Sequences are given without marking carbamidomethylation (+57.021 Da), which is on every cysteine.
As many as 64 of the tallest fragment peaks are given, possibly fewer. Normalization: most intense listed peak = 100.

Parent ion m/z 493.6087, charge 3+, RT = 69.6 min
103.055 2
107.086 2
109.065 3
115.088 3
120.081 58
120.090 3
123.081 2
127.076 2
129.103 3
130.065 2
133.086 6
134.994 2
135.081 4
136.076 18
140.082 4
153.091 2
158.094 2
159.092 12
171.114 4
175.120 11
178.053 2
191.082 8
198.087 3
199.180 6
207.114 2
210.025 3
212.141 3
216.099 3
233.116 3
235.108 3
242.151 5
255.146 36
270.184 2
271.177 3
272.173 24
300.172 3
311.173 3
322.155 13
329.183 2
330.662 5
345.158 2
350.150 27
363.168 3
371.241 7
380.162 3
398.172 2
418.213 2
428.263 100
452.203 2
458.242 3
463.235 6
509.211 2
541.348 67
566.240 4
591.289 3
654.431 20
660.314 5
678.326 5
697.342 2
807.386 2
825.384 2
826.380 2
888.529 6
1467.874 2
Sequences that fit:
- YWIQSFLLGVPR (almost certain, 99%)
Calculated monoisotopic mass: 1477.8082 Da; Error: -2.6 ppm; Explained intensity: 82%; Backbone bonds with an ion: 10 of 11; Protein match: Decapping nuclease RAI1 (RAI1, Q4I613); Protein positions: 260-271
Ions assigned:
120.081  immonium F
136.076  immonium Y
158.094  y1-17
159.092  immonium W
171.114  internal LG
175.120  y1
198.087  internal QS-18
207.114  internal SF-28
216.099  internal QS
235.108  internal SF
242.151  internal IQ
255.146  y2-17
270.184  internal LGV
271.177  y5(2+)
272.173  y2
300.172  internal WI
311.173  internal IQS-18
322.155  a2
329.183  internal IQS
345.158  internal QSF-18
350.150  b2
363.168  internal QSF
371.241  y3
428.263  y4
463.235  b3
541.348  y5
591.289  b4
654.431  y6
660.314  b5-18
678.326  b5
807.386  b6-18
888.529  y8

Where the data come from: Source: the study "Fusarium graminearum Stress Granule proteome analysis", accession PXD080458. The biological material was derived from Fusarium graminearum. enzyme=trypsin. MS instrument: Q Exactive.